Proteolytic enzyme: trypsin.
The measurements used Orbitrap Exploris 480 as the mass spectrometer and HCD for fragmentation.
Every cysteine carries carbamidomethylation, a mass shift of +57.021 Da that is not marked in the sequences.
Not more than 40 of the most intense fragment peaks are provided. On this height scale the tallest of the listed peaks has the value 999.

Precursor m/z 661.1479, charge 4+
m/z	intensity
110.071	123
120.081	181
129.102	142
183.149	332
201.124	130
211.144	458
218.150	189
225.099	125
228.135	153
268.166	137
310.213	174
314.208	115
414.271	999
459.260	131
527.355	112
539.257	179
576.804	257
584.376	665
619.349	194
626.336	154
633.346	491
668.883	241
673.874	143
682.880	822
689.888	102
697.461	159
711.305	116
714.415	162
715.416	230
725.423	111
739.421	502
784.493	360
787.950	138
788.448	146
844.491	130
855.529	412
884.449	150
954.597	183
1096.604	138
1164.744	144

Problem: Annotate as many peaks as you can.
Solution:
  218.150 y2
  414.271 y4
  527.355 y5
  584.376 y6
  697.461 y7
  784.493 y8
  855.529 y9
  954.597 y10
  1164.744 y12
  225.099 b2
  539.257 b6
  711.305 b8
  576.804 b12^2+
  633.346 b13^2+
  682.880 b14^2+
  739.421 b15^2+
  787.950 b16^2+
  844.491 b17^2+
  129.102 y1-18
  201.124 y2-17
  673.874 b14-18^2+
  183.149 int(IP-28)
  211.144 int(IP)
  268.166 int(GIP)
  310.213 int(VIP)
  314.208 int(ISL)
  110.071 immonium H
  788.448 b16^2+ 13C

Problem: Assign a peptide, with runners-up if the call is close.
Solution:
- HSTGGVGDKISLIVIPLVASLGIPVAK - 0.99